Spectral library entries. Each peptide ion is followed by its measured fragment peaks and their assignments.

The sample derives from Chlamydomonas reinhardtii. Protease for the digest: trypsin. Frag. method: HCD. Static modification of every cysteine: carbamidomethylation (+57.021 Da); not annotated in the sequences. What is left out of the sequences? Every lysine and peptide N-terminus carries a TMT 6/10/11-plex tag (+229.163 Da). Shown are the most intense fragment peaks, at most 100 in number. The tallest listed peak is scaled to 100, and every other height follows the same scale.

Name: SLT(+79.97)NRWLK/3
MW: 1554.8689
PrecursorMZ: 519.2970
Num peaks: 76
110.071 5
111.451 1
112.086 2 imm(R-NH3)
113.713 1
115.086 2
118.597 1
118.679 1
120.080 2
132.080 2
136.075 2
149.044 13
155.080 1
158.092 1
159.091 11 imm(W)
162.691 1
167.055 34
167.080 2
173.148 1
175.118 7
179.069 1
185.092 2
188.533 1
192.885 1
207.769 1
223.061 2
225.042 9
227.038 1
230.169 30 intact tag
239.094 13
239.174 1
240.094 2
244.199 2
248.179 2
273.210 1
281.049 8
283.029 3
299.047 1
299.060 100
317.200 6 b1
329.545 1
335.917 1
342.995 2
343.253 3
344.974 31
358.228 7
359.026 11
376.273 24 y1
383.723 2
392.236 7 b5-H3PO4 2+
415.035 2
430.286 2 b2
442.870 1
473.292 3 y5 2+
476.762 1
485.280 1 b6-H3PO4 2+
486.635 21 prec-H3PO4 3+
489.358 13 y2
492.640 2
495.266 2
513.321 3 b3-H3PO4
550.823 8
585.378 3
614.869 2
627.365 2 b4-H3PO4
642.377 3
644.389 2
650.389 3
650.885 12
675.438 5 y3
686.425 2
766.436 3
770.237 1
804.001 1
951.114 2
951.210 2
985.524 1
Confidence: firm, 99%

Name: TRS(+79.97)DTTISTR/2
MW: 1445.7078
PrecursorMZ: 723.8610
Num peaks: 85
112.087 6 imm(R-NH3)
115.086 1
123.882 1
153.080 1
157.107 1 y1-H2O
158.092 4 y1-NH3
175.118 18 y1
176.159 1
188.159 1
229.544 1
230.169 8 intact tag
241.129 1
259.139 2 y2-NH3
276.165 4 y2
287.190 2
331.216 1 b1
336.186 1
346.170 2 y3-NH3
359.265 1
363.197 2 y3
386.258 2
445.295 7
455.201 1
468.211 1
476.280 1 y4
487.268 1
487.317 8 b2
491.255 8
546.295 1
556.338 2 b3-H3PO4
577.328 2 y5
596.308 1
596.818 1
622.843 1
631.846 1
634.347 1
635.847 2
642.822 11
643.852 5
644.344 2
644.853 7
651.822 1
652.810 1
652.858 14
654.337 2
656.860 2
657.352 8
659.866 1
660.363 4 y6-H2O
661.863 3
663.303 5
665.820 2
665.866 18
665.917 2
666.356 48
671.363 7 b4-H3PO4
674.825 23
674.870 100 prec-H3PO4 2+
675.360 18
678.375 15 y6
683.830 9
683.879 31
684.344 1
686.357 2
689.373 2
715.345 2 prec-NH3 2+
793.403 5 y7
800.396 2
844.421 1
856.390 1
857.397 2
862.422 10 y8-H3PO4
952.862 2
953.003 1
953.131 1
953.239 1
953.329 2
1073.571 1 b8-H3PO4
1128.514 1
1146.623 1
1174.602 1
1191.524 2
1192.632 4
1229.446 1
1361.806 1
Confidence: firm, 99%